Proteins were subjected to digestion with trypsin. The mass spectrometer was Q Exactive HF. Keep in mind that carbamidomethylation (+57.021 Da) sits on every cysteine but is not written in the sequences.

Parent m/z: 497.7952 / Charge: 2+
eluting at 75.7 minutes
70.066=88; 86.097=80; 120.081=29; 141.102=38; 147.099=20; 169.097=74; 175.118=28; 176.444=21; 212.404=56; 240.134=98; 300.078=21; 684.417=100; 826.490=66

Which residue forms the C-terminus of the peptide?
Arginine [R].

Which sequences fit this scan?
  APAAPLWLR | 99%

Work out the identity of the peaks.
- 70.07: immonium P
- 86.10: immonium L/I
- 141.10: a2
- 169.10: b2
- 175.12: y1
- 240.13: b3
- 684.42: y5
- 826.49: y7

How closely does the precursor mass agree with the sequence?
Error -0.1 ppm vs. calculated m/z 497.7953.

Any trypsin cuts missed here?
Zero missed sites.